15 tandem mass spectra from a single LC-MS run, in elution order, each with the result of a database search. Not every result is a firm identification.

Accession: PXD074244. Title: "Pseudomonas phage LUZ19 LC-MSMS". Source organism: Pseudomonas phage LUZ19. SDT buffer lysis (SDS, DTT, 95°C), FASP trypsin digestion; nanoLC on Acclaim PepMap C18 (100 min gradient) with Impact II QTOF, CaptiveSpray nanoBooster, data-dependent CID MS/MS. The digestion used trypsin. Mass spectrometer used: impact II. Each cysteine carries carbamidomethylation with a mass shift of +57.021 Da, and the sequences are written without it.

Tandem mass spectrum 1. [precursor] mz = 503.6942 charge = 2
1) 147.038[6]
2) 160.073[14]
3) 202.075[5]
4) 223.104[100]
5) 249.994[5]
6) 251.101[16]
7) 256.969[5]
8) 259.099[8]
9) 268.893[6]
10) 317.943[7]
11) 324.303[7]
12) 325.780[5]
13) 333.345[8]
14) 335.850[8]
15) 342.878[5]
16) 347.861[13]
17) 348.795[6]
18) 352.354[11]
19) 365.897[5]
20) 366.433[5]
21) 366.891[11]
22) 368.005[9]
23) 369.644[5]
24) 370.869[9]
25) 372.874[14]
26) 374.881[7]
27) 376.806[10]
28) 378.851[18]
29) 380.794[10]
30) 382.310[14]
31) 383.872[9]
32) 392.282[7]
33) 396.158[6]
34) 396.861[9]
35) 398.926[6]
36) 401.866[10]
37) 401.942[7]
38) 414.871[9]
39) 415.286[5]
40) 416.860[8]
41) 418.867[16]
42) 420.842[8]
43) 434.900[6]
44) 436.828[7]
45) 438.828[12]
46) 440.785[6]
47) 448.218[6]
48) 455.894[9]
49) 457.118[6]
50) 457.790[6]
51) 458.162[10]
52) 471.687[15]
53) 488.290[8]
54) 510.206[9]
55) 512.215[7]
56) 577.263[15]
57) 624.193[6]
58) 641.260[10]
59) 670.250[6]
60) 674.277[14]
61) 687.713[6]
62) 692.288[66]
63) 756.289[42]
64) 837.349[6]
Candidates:
- SYDEM[Oxidation]M[Oxidation]AK	0.90
Fragment ions:
y4	512.215
y5	641.260
y6	756.289
b2	251.101
y5-CH4SO	577.263
y6-CH4SO	692.288
y6-H2O++	369.644
b5-H2O	624.193
a2	223.104

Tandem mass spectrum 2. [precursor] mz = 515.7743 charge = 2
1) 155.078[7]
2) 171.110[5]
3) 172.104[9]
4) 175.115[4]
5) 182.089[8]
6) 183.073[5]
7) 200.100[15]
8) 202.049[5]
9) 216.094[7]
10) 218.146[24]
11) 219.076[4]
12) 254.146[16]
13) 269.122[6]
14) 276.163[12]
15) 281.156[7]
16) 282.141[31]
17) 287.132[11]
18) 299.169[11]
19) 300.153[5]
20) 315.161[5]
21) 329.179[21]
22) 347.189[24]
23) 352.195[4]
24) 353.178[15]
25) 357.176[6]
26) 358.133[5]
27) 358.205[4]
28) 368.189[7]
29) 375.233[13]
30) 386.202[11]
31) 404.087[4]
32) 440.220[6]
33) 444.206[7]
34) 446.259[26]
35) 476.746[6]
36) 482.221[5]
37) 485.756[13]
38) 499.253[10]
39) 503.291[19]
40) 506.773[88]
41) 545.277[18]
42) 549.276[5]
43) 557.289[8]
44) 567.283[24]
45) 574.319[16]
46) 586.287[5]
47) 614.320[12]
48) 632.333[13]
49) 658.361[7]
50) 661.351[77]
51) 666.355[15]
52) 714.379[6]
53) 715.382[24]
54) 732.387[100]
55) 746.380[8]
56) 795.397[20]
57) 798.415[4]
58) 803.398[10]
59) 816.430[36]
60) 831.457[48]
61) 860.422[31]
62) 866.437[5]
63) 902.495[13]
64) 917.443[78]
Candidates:
- QAVASQVEAK	0.90
Fragment ions:
y2	218.146
y3	347.189
y4	446.259
y5	574.319
y6	661.351
y7	732.387
y8	831.457
y9	902.495
b2	200.100
b3	299.169
y3-H2O	329.179
y5-NH3	557.289
y7-H2O	714.379
b2-NH3	183.073
b3-H2O	281.156
b3-NH3	282.141
b4-H2O	352.195
b4-NH3	353.178
b5-NH3	440.220
b6-H2O	567.283
b7-H2O	666.355
b8-H2O	795.397
b9-H2O	866.437
precursor-H2O++	506.773
ASQ-H2O internal	269.122
ASQ internal	287.132
VEA internal	300.153
QVE internal	357.176
VASQ internal	386.202
SQVE internal	444.206

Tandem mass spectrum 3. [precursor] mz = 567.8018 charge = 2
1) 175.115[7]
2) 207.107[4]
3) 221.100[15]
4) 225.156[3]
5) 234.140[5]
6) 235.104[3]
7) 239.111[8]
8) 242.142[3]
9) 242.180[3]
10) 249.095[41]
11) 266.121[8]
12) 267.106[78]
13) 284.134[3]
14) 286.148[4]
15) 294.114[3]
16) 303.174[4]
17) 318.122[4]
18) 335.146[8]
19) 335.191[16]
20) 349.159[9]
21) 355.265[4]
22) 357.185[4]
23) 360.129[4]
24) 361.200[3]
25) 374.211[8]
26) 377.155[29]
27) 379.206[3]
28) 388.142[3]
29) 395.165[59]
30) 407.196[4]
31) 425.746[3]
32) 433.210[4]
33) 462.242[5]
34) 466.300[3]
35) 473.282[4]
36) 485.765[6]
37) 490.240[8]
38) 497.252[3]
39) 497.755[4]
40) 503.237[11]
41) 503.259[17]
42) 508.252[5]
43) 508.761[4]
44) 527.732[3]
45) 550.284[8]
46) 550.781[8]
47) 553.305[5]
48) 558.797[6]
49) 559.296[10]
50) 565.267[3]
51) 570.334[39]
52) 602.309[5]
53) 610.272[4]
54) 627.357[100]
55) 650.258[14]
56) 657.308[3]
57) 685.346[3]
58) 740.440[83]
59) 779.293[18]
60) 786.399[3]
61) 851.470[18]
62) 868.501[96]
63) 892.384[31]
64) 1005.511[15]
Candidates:
- EHQLGPVAQR	0.99
Fragment ions:
y2	303.174
y3	374.211
y4	473.282
y5	570.334
y6	627.357
y7	740.440
y8	868.501
b2	267.106
b3	395.165
b4	508.252
b5	565.267
y2-NH3	286.148
y3-NH3	357.185
y5-NH3	553.305
y8-NH3	851.470
b2-H2O	249.095
b3-H2O	377.155
b4-H2O	490.240
a2	239.111
precursor-H2O++	558.797
precursor-NH3++	559.296
HQL internal	379.206

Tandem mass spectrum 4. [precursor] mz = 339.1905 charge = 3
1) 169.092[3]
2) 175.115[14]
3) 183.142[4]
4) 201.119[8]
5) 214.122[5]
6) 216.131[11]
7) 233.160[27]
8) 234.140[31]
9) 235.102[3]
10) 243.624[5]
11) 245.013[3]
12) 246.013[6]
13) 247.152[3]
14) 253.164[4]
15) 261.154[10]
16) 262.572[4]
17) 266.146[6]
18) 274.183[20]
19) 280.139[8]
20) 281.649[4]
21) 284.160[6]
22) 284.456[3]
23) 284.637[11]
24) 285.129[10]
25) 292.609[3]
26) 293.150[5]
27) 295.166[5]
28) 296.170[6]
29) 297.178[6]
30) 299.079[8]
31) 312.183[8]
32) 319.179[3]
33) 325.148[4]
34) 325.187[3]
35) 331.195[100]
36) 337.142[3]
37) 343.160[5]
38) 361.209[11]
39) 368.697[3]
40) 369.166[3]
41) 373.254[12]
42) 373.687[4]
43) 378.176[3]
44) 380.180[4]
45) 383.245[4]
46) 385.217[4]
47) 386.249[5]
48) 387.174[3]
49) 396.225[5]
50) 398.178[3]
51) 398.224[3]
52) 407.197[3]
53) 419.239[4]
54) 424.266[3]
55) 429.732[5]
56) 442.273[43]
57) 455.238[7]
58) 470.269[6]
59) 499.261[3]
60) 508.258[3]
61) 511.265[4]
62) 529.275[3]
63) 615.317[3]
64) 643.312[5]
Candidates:
- DLRGSNVVR	0.90
Fragment ions:
y1	175.115
y2	274.183
y3	373.254
b3	385.217
b5	529.275
b6	643.312
y4-NH3	470.269
a2	201.119
a6	615.317

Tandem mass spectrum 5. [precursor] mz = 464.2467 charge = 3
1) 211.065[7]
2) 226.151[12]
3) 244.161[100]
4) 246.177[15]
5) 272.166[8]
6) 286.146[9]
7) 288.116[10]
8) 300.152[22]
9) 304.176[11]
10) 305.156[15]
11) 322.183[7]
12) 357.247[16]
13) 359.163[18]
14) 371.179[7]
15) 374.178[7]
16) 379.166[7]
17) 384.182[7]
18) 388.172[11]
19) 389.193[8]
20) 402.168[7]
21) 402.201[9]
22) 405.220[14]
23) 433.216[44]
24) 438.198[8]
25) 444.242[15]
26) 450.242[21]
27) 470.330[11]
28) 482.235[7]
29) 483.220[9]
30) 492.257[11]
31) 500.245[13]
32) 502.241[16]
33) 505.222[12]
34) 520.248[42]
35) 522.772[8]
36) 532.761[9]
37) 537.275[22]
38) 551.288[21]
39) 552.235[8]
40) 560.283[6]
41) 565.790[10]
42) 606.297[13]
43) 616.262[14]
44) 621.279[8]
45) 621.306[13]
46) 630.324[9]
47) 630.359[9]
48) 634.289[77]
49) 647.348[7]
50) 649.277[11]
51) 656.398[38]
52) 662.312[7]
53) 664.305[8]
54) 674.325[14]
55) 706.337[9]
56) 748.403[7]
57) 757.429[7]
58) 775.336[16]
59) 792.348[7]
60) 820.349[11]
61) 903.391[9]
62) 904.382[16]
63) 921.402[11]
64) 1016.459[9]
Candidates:
- RFESNTGELIPK	0.99
Fragment ions:
y2	244.161
y3	357.247
y4	470.330
y6	656.398
b2	304.176
b3	433.216
b4	520.248
b5	634.289
b7	792.348
b8	921.402
b4-H2O	502.241
b6-H2O++	359.163
b7-NH3	775.336
b7-NH3++	388.172
b8-H2O	903.391
b8-NH3	904.382
a3	405.220
a4	492.257
a5	606.297
TGE internal	288.116
GEL internal	300.152

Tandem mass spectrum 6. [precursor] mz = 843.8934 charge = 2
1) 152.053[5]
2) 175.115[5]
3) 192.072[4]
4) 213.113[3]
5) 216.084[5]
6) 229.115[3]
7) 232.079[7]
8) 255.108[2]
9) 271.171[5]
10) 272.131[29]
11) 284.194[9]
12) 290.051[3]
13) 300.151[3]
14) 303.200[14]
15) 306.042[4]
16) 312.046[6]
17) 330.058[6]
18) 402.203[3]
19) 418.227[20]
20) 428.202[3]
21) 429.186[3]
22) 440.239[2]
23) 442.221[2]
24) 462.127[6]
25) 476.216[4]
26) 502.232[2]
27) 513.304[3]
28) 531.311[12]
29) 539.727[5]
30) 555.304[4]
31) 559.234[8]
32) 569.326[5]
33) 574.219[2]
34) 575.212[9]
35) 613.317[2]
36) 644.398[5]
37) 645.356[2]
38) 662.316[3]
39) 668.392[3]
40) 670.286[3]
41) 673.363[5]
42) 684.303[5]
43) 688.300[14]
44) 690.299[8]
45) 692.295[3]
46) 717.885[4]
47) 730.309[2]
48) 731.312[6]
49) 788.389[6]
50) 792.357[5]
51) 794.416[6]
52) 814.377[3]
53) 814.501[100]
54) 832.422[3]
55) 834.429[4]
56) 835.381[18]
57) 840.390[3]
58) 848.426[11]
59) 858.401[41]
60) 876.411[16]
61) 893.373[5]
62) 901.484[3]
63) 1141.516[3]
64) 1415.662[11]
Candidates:
- RDGFSTNDNAASYLR	0.90
Fragment ions:
y7	794.416
y13	1415.662
b2	272.131
b4	476.216
b8	893.373
b10++	539.727
y2-NH3	271.171
b2-NH3	255.108
precursor-NH3++	835.381

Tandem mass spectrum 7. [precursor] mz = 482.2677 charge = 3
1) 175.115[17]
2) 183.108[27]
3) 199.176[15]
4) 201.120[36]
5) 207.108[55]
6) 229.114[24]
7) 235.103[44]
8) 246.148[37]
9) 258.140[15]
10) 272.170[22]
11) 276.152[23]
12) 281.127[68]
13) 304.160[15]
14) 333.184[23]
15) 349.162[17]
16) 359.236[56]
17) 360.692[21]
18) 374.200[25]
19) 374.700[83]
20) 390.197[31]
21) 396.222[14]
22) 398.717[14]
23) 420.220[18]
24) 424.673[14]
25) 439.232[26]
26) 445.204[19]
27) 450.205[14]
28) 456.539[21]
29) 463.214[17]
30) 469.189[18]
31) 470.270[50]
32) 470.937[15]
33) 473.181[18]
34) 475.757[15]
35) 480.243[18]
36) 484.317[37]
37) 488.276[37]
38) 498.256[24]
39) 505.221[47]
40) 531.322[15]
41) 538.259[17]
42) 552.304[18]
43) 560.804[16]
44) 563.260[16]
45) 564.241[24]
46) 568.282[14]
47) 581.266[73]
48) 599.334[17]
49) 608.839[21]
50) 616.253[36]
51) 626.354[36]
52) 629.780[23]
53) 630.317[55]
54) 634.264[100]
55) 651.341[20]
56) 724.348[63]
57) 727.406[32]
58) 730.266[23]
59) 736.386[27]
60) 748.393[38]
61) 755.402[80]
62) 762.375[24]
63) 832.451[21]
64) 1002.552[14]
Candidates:
- LDLTGLTAKQAADK	0.90
Fragment ions:
y8	832.451
y10	1002.552
y11++	552.304
y12++	608.839
b2	229.114
a2	201.120

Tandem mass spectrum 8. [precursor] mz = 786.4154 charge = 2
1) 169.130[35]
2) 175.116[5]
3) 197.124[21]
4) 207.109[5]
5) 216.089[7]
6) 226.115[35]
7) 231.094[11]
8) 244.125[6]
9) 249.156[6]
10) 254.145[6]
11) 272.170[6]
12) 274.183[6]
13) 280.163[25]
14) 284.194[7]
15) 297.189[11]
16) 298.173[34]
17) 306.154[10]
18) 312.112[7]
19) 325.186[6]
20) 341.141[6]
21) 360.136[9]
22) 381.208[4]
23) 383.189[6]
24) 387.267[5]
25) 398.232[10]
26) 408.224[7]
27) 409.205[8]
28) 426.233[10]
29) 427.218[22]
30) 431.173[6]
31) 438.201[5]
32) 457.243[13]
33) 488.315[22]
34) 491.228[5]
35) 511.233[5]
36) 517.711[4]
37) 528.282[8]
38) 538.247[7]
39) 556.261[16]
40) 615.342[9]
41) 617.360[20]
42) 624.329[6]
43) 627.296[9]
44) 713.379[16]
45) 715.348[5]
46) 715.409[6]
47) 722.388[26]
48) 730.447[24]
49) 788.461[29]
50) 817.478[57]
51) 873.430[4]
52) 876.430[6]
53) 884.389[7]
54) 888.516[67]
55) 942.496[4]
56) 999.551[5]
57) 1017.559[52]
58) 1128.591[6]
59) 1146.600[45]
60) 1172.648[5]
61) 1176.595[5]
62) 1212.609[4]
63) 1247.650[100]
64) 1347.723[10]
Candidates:
- GAPVTEEASLETIVR	0.99
Fragment ions:
y1	175.116
y2	274.183
y3	387.267
y4	488.315
y5	617.360
y6	730.447
y7	817.478
y8	888.516
y9	1017.559
y10	1146.600
y11	1247.650
y11++	624.329
y13++	722.388
b3	226.115
b4	325.186
b5	426.233
y9-H2O	999.551
y10-H2O	1128.591
y13-H2O++	713.379
b5-H2O	408.224
a4	297.189
PVTE internal	427.218
PVTEE internal	556.261
PVTEEA internal	627.296

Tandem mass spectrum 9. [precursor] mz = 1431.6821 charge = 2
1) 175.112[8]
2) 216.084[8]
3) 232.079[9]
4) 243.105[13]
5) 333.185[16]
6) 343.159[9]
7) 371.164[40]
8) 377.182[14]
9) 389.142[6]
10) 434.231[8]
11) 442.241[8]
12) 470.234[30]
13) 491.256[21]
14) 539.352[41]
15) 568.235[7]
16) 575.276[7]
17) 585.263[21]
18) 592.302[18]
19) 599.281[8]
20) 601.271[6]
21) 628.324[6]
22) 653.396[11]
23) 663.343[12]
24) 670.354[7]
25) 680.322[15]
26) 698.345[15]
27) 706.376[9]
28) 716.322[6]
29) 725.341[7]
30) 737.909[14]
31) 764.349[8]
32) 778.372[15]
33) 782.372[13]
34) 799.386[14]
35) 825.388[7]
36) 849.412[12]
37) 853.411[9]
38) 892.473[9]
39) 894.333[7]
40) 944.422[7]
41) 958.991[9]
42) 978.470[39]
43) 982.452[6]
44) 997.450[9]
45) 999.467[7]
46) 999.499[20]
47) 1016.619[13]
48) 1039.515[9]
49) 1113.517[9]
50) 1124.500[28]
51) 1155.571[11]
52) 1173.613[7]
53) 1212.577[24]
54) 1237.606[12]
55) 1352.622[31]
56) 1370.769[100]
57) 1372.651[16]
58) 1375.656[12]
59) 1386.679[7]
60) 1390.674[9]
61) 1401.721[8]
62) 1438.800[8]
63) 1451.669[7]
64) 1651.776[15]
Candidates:
- NQQVDLTAENVAQVDLGAM[Oxidation]ADATGTGTR	0.99
Fragment ions:
y3	333.185
y4	434.231
y5	491.256
y6	592.302
y7	663.343
y8	778.372
y9	849.412
y12	1124.500
y13	1237.606
y14	1352.622
y15	1451.669
b2	243.105
b3	371.164
b4	470.234
b5	585.263
b6	698.345
b7	799.386
b9	999.467
b10	1113.517
b11	1212.577
y6-NH3	575.276
b5-NH3	568.235
b7-NH3	782.372
b8-NH3	853.411
b9-NH3	982.452
a4	442.241
a6	670.354
QVD internal	343.159

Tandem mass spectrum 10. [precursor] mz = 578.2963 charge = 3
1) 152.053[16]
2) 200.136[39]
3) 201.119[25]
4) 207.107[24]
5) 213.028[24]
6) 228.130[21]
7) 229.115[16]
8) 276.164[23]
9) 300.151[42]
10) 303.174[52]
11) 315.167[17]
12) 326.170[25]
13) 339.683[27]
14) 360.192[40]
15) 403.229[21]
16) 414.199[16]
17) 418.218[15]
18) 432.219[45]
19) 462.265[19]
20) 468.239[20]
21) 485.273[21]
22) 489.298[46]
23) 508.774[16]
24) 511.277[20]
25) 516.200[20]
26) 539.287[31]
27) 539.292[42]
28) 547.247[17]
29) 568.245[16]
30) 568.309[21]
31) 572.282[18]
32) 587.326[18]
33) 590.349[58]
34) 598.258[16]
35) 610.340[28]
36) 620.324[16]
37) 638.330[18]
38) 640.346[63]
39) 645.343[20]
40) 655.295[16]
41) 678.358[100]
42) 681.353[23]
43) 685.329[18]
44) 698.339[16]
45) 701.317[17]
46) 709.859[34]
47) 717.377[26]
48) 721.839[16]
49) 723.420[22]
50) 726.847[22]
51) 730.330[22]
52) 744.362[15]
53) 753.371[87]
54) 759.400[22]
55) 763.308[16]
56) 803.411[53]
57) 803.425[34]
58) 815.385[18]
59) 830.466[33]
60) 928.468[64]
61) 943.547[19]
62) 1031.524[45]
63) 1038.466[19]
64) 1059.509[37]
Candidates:
- NLSGSGSVDLYTHVQR	0.90
Fragment ions:
y2	303.174
y5	640.346
y6	803.411
y8	1031.524
y12++	681.353
y13++	709.859
y14++	753.371
b2	228.130
b3	315.167
y14-H2O++	744.362
a2	200.136
precursor-H2O+++	572.282

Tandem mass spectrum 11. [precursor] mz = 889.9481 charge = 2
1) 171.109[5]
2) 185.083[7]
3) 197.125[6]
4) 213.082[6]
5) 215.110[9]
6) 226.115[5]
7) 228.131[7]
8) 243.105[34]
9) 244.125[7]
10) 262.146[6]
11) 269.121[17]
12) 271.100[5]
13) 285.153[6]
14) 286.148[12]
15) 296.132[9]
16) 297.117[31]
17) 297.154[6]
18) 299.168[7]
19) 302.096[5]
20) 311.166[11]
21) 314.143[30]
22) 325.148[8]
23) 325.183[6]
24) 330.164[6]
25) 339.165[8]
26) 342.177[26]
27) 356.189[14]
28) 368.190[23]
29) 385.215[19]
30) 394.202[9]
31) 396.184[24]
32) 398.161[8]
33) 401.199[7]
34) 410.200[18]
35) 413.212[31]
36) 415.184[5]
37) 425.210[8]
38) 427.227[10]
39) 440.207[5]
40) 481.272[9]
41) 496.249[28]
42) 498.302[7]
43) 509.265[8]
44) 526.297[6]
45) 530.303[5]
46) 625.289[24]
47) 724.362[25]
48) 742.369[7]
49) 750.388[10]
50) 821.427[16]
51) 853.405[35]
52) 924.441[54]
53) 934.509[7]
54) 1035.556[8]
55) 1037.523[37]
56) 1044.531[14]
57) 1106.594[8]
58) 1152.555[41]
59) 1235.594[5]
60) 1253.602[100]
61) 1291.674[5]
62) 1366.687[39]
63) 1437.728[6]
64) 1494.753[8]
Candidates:
- VANGAITDLAEVEAYSR	0.99
Fragment ions:
y2	262.146
y3	425.210
y4	496.249
y5	625.289
y6	724.362
y7	853.405
y8	924.441
y9	1037.523
y10	1152.555
y11	1253.602
y12	1366.687
y13	1437.728
y14	1494.753
b3	285.153
b4	342.177
b5	413.212
b6	526.297
b8	742.369
y11-H2O	1235.594
b4-NH3	325.148
b5-NH3	396.184
b6-NH3	509.265
a6	498.302
ANGA internal	314.143
ITD internal	330.164
NGAI internal	356.189
AITD internal	401.199

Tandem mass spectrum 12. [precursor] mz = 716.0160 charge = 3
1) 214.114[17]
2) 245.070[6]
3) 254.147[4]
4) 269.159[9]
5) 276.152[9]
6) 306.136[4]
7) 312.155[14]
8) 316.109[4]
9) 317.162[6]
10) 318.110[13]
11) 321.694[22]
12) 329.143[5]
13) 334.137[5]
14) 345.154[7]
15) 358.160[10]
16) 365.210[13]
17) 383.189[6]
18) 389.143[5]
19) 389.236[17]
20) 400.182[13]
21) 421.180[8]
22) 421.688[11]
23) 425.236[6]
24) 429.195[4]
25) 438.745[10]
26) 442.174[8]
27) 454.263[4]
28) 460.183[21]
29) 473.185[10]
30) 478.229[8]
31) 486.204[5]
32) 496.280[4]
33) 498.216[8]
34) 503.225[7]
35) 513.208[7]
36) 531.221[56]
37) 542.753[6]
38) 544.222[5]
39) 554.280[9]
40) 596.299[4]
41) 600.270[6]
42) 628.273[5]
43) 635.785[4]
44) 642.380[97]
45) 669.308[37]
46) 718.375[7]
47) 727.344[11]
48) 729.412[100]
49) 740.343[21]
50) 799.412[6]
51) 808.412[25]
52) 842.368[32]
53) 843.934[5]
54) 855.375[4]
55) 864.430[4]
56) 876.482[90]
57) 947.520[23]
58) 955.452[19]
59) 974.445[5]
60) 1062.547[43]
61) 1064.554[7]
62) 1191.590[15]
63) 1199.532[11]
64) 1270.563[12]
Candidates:
- AAAMDAPVDLEDAFSPGVLEK	0.99
Fragment ions:
y2	276.152
y3	389.236
y6	642.380
y6++	321.694
y7	729.412
y7++	365.210
y8	876.482
y8++	438.745
y9	947.520
y10	1062.547
y11	1191.590
y11++	596.299
y15++	808.412
y16++	843.934
b4	345.154
b5	460.183
b6	531.221
b7	628.273
b8	727.344
b9	842.368
b10	955.452
b12	1199.532
b13	1270.563
y15-H2O++	799.412
b5-H2O	442.174
b6-H2O	513.208
a4	317.162
a6	503.225
PVD internal	312.155
AMD internal	318.110
DAF internal	334.137
DLE internal	358.160
DAPV internal	383.189
PVDL internal	425.236
LEDA internal	429.195
DLED internal	473.185
PVDLE internal	554.280
PVDLED internal	669.308

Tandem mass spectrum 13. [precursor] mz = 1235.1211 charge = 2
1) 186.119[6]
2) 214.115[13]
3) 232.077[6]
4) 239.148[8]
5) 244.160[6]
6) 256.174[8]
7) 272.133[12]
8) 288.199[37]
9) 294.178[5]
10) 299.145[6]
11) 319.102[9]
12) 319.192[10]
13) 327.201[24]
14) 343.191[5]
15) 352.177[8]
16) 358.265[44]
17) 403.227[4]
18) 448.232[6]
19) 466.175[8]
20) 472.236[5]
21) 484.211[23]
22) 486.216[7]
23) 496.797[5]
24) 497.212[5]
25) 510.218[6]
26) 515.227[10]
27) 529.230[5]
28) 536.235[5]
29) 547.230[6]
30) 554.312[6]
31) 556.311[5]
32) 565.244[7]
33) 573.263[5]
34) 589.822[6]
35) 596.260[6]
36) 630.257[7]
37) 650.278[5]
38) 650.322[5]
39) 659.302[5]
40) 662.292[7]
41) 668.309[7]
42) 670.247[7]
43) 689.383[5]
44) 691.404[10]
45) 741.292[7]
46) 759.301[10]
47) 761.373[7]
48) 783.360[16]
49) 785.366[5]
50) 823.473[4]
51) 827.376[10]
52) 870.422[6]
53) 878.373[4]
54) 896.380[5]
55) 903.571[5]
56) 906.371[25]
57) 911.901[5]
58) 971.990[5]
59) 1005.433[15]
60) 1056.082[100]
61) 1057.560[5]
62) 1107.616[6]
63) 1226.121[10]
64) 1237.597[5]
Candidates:
- RDPDLADEMQTVLGLNLANDIR	0.60
- anything else	0.40
Fragment ions:
y2	288.199
y3	403.227
b2	272.133
b4	484.211
b7	783.360
b6-H2O	650.322

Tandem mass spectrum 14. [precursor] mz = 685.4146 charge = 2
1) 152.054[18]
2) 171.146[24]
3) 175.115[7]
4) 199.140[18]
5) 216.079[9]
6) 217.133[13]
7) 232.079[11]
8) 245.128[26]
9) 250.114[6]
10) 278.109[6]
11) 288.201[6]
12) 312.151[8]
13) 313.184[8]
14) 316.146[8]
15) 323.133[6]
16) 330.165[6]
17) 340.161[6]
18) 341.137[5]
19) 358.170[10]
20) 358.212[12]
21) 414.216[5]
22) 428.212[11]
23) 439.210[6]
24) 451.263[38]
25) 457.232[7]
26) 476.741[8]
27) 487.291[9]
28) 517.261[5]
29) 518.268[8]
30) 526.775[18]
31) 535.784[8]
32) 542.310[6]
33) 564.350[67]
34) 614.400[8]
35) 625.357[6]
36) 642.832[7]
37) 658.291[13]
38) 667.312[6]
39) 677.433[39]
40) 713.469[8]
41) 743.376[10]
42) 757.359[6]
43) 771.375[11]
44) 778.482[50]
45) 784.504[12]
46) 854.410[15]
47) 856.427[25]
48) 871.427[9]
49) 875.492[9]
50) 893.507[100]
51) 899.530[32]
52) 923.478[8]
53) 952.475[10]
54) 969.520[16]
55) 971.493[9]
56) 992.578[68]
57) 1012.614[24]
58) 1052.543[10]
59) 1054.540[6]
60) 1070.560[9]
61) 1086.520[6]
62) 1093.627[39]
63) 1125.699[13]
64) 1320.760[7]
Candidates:
- MLLLDAVNVILR	0.99
Fragment ions:
y2	288.201
y5	614.400
y6	713.469
y7	784.504
y8	899.530
y9	1012.614
y10	1125.699
b2	245.128
b3	358.212
a2	217.133

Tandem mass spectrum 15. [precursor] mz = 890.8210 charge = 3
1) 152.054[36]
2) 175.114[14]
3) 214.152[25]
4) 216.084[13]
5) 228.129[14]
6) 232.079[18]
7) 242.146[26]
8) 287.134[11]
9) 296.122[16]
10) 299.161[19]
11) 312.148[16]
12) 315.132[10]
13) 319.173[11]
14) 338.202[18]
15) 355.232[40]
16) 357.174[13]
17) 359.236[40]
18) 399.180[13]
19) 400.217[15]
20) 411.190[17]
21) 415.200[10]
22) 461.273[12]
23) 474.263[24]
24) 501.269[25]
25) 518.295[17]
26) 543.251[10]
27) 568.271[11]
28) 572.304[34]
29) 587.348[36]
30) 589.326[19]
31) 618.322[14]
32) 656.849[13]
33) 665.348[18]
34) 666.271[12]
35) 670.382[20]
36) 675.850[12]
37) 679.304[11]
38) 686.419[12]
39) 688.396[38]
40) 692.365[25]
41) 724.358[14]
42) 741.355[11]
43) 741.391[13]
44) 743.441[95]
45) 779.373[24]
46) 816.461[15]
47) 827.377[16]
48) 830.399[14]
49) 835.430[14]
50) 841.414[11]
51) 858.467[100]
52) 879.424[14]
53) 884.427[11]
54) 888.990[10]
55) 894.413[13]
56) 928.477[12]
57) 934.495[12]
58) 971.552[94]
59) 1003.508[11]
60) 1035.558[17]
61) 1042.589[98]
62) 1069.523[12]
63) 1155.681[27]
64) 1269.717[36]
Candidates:
- QLLYAVQEGINTANLALDGVLDAIR	0.99
Fragment ions:
y3	359.236
y4	474.263
y5	587.348
y6	686.419
y7	743.441
y8	858.467
y9	971.552
y10	1042.589
y11	1155.681
y12	1269.717
b2	242.146
b3	355.232
b4	518.295
b5	589.326
b6	688.396
b7	816.461
b3-NH3	338.202
b4-NH3	501.269
b5-NH3	572.304
b6-H2O	670.382
b8-NH3	928.477
a2	214.152
NTA internal	287.134
QEG internal	315.132
VQE internal	357.174
INTA internal	400.217
LLYA internal	461.273